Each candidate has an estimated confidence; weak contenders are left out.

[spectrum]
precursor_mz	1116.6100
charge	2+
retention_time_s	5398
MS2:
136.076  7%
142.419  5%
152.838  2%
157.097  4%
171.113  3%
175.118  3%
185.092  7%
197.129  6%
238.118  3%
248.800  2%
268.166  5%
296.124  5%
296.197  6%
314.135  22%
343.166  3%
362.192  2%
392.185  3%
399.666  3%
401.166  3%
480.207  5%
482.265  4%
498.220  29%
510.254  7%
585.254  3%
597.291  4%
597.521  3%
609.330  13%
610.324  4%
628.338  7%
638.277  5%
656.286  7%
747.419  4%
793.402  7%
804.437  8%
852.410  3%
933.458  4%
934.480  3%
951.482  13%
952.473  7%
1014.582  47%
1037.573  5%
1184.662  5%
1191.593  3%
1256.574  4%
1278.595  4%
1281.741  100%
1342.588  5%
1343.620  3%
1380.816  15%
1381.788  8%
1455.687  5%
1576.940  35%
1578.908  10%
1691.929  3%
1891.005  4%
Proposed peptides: {"ASPSPTDPVVPAVPIGPPPAGFR[Label:13C(6)]": "90%"}
Mods: a heavy SILAC label on R23 | Chemical formula: C97[13C]6H160N26O29 | Theoretical neutral mass: 2231.2046 Da | Matched intensity: 71% | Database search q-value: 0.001 | Source protein: Pyruvate carboxylase, mitochondrial (PC, P11498) | Measured neutral mass: 2231.205 Da
What each peak is:
y7	747.419
y8	804.437
y10	1014.582
y13	1281.741
y14	1380.816
y16	1576.940
y17	1691.929
y21^2+	1037.573
b4	343.166
b7	656.286
b9	852.410
b10	951.482
b3-18	238.118
b7-18	638.277
b10-18	933.458
int(SP-28)	157.097
int(AV)	171.113
int(SP)	185.092
int(PV)	197.129
int(VPA)	268.166
int(PTD-18)	296.124
int(PVV)	296.197
int(PTD)	314.135
int(SPTD)	401.166
int(PSPTD)	498.220
int(PTDPV)	510.254

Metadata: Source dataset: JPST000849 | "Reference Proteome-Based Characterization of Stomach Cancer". The sample derives from Homo sapiens. Experimental condition: strain: SNU-1; material: cells; health: stomach cancer; fraction: fraction 7. Protease: trypsin. Fragmentation by HCD; spectra measured on Q Exactive.